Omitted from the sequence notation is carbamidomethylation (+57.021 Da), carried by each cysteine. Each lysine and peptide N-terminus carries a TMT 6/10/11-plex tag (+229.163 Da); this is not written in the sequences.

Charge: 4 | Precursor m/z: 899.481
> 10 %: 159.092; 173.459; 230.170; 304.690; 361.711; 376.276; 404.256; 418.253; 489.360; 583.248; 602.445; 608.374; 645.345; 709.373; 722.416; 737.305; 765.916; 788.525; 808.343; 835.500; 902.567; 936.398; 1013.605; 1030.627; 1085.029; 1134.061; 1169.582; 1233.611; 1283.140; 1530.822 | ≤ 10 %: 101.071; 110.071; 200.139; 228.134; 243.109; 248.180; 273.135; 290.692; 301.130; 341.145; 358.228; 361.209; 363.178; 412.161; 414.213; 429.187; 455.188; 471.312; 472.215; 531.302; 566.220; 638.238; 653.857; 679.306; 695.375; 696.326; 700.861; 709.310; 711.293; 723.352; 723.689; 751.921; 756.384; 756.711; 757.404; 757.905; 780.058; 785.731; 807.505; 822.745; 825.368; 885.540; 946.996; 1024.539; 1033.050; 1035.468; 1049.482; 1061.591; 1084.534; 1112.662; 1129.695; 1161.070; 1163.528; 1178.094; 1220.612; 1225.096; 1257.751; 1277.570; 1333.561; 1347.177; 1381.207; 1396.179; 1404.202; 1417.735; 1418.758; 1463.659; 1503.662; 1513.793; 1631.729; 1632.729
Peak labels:
mz,ion
101.07,Q immonium
110.07,H immonium
159.09,W immonium
200.14,int NI-28
228.13,int NI
230.17,whole tag
243.11,int NQ
273.14,int NW-28
301.13,int NW
304.69,b3(2+)
341.15,int PEN
358.23,b1
361.71,b4(2+)
363.18,int PQH
376.28,y1
414.21,int NWL
418.25,b5(2+)
429.19,int QNW
455.19,int PENN
471.31,b2
489.36,y2
531.30,b7(2+)
583.25,int PENNQ
602.45,y3
608.37,b3
638.24,int PQHCD
645.35,b9(2+)
700.86,b10-17(2+)
709.37,b10(2+)
722.42,b4
723.35,b16(3+)
723.69,b16(3+) iso1
737.31,int PQHCDV
756.38,b17(3+)
757.40,b11-17(2+)
757.91,b11-17(2+) iso1
765.92,b11(2+)
780.06,b18(3+)
788.53,y4
807.51,a5
822.75,b19(3+)
835.50,b5
885.54,y5-17
902.57,y5
947.00,b14(2+)
1013.61,y6-17
1024.54,y15-17(2+)
1030.63,y6
1033.05,y15(2+)
1061.59,b7
1084.53,b16(2+)
1085.03,b16(2+) iso1
1112.66,y7-17
1129.70,y7
1134.06,b17(2+)
1161.07,b18-17(2+)
1169.58,b18(2+)
1225.10,b19-17(2+)
1233.61,b19(2+)
1257.75,y8
1283.14,b20(2+)
1347.18,b21(2+)
1404.20,b22(2+)
1417.74,b10
1513.79,b11-17
1530.82,b11
Candidate peptides:
1. QLHNIPENNQIPQHCDVAQVQNWLLK 99%
Modified residues: only the fixed ones | Elemental formula: C153[13C]8H254N44[15N]2O45S | Matched intensity: 83% | From protein: Fibrous sheath-interacting protein 2 (FSIP2, Q5CZC0) | Residues: 165-190 | Species: Homo sapiens

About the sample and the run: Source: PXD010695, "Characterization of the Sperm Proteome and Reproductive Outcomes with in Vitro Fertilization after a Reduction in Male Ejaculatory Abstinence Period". Taxonomy: Homo sapiens. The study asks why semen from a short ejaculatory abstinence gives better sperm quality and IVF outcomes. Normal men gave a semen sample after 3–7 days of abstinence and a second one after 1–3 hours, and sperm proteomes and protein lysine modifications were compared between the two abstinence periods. Sample details: material: sperm from semen; clinical group: normal. Digestion of the proteins employed trypsin. The fragmentation method was HCD, and the measurements were made on Orbitrap Fusion.